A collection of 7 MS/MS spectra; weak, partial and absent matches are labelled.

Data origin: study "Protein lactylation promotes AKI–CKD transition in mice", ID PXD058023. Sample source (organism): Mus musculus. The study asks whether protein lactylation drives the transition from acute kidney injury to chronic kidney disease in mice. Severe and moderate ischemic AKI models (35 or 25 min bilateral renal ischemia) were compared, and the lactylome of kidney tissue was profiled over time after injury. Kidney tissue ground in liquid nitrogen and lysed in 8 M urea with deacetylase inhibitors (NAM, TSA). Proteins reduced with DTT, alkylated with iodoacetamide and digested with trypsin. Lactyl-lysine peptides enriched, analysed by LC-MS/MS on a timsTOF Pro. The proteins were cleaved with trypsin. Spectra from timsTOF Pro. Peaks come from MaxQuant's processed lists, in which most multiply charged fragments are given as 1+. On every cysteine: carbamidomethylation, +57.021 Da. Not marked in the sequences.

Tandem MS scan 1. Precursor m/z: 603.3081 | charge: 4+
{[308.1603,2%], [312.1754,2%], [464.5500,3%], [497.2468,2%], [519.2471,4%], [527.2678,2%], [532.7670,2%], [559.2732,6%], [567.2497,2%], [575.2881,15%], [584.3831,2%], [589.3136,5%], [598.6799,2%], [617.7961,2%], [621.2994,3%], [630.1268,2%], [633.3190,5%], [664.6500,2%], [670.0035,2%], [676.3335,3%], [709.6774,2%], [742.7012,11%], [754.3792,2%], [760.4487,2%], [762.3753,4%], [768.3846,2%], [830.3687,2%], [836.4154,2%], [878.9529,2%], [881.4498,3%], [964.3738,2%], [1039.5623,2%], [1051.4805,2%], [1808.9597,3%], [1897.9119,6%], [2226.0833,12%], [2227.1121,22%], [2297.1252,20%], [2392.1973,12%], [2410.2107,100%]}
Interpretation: unknown
Neutral mass: 2409.203 Da

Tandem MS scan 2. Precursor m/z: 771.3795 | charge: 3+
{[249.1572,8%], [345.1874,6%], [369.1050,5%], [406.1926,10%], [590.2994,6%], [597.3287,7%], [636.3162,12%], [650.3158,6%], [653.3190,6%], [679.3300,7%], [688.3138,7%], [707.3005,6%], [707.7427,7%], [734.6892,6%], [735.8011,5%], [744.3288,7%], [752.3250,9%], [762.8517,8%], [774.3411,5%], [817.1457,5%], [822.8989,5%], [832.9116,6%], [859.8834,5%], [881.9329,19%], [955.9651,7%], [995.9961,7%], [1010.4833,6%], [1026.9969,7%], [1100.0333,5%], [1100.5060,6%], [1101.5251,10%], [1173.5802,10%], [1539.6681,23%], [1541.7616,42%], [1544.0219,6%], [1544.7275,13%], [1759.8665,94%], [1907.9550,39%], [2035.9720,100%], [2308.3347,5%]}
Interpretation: no peptide assigned
Neutral mass: 2311.117 Da

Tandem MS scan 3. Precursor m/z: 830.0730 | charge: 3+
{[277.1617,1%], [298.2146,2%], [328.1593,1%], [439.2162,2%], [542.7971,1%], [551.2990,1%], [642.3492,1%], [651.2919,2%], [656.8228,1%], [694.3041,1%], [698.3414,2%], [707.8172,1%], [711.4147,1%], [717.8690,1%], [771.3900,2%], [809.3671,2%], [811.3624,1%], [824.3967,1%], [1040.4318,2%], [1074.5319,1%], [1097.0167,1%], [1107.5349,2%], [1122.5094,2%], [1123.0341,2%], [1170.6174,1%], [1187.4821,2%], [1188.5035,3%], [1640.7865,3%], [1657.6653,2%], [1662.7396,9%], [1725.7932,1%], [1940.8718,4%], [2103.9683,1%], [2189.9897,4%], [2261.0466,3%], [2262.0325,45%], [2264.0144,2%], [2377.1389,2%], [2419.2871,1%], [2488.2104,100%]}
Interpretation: IIASYK[hydroxyisobutyryl]HTTSIFDDFSHYEK
Conf.: very low
Neutral mass: 2487.197 Da
Fragment annotation:
298.21 → b3
439.22 → y3
542.80 → b9-NH3++
551.30 → b9++
642.35 → b11-H2O++
694.30 → y11++
824.40 → precursor-NH3+++
1040.43 → y8
1122.51 → y18-H2O++
1170.62 → b10-H2O
1187.48 → y9
1940.87 → y15
2103.97 → y16
2262.03 → y18
2488.21 → precursor

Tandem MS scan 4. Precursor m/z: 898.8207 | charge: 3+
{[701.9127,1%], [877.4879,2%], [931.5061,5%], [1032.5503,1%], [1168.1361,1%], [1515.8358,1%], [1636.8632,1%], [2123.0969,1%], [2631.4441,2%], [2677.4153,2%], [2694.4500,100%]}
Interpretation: M[Oxidation]IVIVLGHHLGK[hydroxyisobutyryl]DFTPAAQAAFQK
Conf.: low
Neutral mass: 2693.440 Da
Fragment annotation:
877.49 → precursor-CH4SO+++
931.51 → y9
1032.55 → y10
1168.14 → y21++
1515.84 → b13
2123.10 → y19
2694.45 → precursor

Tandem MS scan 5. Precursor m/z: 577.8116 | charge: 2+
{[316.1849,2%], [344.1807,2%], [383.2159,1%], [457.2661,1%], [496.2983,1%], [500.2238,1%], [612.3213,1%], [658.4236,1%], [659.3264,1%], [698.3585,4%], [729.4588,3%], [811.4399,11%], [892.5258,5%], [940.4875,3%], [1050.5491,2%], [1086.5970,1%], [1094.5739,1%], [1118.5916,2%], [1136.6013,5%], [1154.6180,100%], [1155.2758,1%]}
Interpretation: K[hydroxyisobutyryl]ELSDIAHR
Conf.: high
Elemental formula: C49H83N15O17
Monoisotopic mass: 1153.6091 Da
Precursor error: -0.4 ppm
Bonds covered: 5 of 8
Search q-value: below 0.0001
Neutral mass: 1153.609 Da
Stretches of unproven order: S4-D5, A7-R9
Fragment annotation:
316.18 → a2
344.18 → b2
383.22 → y3
457.27 → b3
496.30 → y4
659.33 → b5
698.36 → y6
811.44 → y7
940.49 → y8
1154.62 → precursor

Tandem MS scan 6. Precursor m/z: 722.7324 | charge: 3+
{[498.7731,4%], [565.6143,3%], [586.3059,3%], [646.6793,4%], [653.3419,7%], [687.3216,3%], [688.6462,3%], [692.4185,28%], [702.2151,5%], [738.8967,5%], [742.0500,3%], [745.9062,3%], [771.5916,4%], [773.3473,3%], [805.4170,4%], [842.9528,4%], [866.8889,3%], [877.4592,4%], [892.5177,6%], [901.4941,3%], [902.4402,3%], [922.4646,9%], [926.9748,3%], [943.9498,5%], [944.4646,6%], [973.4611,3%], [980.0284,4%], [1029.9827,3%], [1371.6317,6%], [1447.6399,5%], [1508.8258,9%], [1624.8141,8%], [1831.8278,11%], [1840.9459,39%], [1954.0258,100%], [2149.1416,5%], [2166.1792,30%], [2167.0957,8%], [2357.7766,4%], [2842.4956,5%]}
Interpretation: IVLSNMEK[hydroxyisobutyryl]LCSIPIHGIR
Conf.: very low
Neutral mass: 2165.175 Da
Fragment annotation:
692.42 → y6
745.91 → y12-H2O++
842.95 → b14++
877.46 → y14++
1508.83 → y12
1840.95 → y15
1954.03 → y16
2166.18 → precursor

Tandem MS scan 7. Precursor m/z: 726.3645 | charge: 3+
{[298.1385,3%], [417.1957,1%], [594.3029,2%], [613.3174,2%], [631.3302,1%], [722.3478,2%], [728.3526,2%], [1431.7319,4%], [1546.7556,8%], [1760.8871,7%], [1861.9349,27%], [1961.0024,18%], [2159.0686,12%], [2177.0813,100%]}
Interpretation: DTVTK[hydroxyisobutyryl]DN[Deamidated]GIRPSSLEQMAK
Conf.: low
Neutral mass: 2176.072 Da
Fragment annotation:
298.14 → b3-H2O
417.20 → b4
594.30 → b10++
613.32 → b5-H2O
631.33 → b5
728.35 → b6-H2O
1431.73 → y13
1546.76 → y14
1760.89 → y15
1861.93 → y16
1961.00 → y17
2177.08 → precursor